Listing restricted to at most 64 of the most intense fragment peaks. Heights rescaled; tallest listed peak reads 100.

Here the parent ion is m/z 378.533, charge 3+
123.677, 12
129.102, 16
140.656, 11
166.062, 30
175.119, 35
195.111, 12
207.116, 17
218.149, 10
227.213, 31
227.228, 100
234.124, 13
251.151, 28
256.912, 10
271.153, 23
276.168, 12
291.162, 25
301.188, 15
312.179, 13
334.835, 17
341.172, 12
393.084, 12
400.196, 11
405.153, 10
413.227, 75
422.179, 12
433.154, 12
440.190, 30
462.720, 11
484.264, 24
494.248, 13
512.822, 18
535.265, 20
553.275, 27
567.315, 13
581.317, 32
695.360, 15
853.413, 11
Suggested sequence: IHTSNPAHTR
Match probability: 99%
PTMs: none | Calculated monoisotopic mass: 1132.5738 Da | Matched intensity: 45% | Precursor neutral mass: 1132.577 Da | Residues the ladder does not order: I1-H2, T3-S4
Interpreted peaks: 175.119 = y1 +R, 276.168 = y2 +T, 413.227 = y3 +H, 207.116 = y3^2, 484.264 = y4 +A, 581.317 = y5 +P, 291.162 = y5^2, 695.360 = y6 +N, 251.151 = b2 +IH, 553.275 = b5 +TSN, 234.124 = y4-17^2, 535.265 = b5-18, 440.190 = HTSN internal

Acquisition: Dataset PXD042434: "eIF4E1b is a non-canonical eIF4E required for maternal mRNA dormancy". Sample origin: Danio rerio. The digestion used trypsin. Which fragmentation method? HCD.